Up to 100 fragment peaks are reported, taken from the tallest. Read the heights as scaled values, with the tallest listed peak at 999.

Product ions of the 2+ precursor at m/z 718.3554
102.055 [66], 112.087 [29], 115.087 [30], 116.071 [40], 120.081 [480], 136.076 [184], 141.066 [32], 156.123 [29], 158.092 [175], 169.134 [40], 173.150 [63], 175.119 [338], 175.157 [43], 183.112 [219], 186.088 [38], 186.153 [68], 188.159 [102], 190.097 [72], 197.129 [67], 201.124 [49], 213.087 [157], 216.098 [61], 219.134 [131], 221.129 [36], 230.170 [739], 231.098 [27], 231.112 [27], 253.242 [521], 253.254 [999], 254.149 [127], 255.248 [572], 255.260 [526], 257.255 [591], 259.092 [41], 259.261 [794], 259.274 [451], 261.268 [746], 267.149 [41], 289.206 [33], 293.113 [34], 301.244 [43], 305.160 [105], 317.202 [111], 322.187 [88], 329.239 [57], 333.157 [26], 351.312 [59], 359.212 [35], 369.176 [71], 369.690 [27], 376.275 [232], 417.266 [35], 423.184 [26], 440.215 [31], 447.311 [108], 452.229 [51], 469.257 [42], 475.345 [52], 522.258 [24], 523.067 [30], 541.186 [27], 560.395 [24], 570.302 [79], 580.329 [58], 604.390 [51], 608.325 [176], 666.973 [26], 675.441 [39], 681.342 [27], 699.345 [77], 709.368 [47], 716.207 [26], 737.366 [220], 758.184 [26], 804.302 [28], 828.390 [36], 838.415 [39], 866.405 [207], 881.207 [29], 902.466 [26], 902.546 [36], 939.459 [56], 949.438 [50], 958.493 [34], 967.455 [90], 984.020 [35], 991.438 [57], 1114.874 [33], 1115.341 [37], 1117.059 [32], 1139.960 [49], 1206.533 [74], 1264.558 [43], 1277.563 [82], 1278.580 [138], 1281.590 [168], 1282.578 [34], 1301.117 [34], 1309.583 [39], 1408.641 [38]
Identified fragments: 175.119 [y1+], 322.187 [y2+], 469.257 [y3+], 570.302 [y4+], 699.345 [y5+], 828.390 [y6+], 317.202 [b1+], 608.325 [b3+], 737.366 [b4+], 866.405 [b5+], 967.455 [b6+], 158.092 [y1-NH3+], 305.160 [y2-NH3+], 452.229 [y3-NH3+], 949.438 [b6-H2O+], 289.206 [a1+], 417.266 [a2+], 580.329 [a3+], 709.368 [a4+], 838.415 [a5+], 939.459 [a6+], 102.055 [Imm-E], 112.087 [Imm-R-NH3], 120.081 [Imm-F], 136.076 [Imm-Y], 230.170 [intact tag]
Candidates, best first: {"[TMT6plex]-SQYEETFFR": "very strong"}
PTMs: a TMT 6/10/11-plex tag on the N-terminus
Molecular formula: C63[13C]4H95N14[15N]O20
Precursor mass error: -1.4 ppm
Explained intensity: 29%
Cleavages seen: 7 of 8
Taxon: Mytilus galloprovincialis
Observed mass: 1434.696 Da
Order taken from the database: Q2-Y3

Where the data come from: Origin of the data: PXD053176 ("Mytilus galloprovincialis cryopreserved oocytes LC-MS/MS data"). This sample is of Mytilus galloprovincialis origin. Sample conditions: material: oocytes; multiplexed conditions: seawater control, DMSO 1.5 M, ethylene glycol 1.5 M, each cryoprotectant with flash freezing or monitored slow freezing; fraction: 3. The protease here was trypsin. Analysis was carried out on LTQ Orbitrap Elite.